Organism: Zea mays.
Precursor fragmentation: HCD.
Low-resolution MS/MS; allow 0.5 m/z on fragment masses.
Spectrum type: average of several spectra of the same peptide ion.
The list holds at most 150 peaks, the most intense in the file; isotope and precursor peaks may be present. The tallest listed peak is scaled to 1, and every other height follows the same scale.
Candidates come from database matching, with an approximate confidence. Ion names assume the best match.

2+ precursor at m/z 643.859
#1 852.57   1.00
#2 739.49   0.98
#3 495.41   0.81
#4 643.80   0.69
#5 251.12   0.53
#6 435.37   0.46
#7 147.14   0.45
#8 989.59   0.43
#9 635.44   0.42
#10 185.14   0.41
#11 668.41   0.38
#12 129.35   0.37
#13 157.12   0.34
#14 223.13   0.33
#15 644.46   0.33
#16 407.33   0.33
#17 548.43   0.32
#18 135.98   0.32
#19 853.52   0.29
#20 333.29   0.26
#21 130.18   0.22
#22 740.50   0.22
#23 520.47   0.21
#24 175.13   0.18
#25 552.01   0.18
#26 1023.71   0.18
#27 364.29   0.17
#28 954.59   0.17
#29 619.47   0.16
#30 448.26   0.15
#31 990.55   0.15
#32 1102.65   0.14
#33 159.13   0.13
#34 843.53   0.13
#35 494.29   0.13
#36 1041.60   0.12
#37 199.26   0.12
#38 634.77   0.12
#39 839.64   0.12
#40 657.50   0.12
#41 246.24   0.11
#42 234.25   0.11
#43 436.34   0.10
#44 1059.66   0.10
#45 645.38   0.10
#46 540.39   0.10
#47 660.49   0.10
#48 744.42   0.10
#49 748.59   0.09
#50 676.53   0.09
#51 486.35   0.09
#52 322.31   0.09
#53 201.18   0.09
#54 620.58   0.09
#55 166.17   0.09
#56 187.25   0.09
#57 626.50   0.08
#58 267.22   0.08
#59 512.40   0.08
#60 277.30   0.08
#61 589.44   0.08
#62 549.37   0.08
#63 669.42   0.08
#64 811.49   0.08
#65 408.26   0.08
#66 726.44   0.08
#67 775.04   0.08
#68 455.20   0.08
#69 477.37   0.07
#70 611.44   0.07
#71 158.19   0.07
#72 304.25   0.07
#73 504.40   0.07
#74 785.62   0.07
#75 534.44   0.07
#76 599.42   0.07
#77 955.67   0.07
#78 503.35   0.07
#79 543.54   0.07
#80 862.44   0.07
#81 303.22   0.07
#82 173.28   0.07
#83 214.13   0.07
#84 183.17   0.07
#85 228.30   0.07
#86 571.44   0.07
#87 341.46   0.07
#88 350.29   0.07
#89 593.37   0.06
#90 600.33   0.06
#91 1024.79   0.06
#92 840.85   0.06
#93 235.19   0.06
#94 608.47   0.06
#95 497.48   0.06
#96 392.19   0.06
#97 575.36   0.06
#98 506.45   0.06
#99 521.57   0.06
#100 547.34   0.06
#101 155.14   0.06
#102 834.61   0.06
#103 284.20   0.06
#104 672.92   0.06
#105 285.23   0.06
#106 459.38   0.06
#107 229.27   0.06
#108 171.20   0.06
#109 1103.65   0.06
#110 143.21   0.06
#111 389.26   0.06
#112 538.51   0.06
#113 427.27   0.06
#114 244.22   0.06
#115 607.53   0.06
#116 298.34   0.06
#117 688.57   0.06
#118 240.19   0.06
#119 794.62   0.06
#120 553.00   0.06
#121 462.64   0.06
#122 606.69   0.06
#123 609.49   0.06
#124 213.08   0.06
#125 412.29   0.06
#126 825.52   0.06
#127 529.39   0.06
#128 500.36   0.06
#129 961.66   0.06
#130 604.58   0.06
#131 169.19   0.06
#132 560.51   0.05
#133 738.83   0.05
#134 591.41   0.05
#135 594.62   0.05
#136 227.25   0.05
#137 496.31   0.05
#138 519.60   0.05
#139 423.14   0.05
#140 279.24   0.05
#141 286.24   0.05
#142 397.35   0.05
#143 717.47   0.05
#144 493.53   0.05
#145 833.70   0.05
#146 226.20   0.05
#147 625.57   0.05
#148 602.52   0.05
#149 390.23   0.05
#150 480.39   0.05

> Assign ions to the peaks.
147.14  y1
246.24  y2
333.29  y3
448.26  y4
611.44  y5
668.41  y6
739.49  y7
852.57  y8
989.59  y9
495.41  y9^2
1102.65  y10
552.01  y10^2
185.14  b2
298.34  b3
435.37  b4
548.43  b5
619.47  b6
676.53  b7
839.64  b8
954.59  b9
1041.60  b10
228.30  y2-H2O
593.37  y5-H2O
157.12  a2
407.33  a4
520.47  a5
135.98  imm Y
436.34  b4 M+1
549.37  b5 M+1
669.42  y6 M+1
740.50  y7 M+1
853.52  y8 M+1
955.67  b9 M+1
990.55  y9 M+1
1103.65  y10 M+1

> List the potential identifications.
1. ALLHLAGYDSVK - very high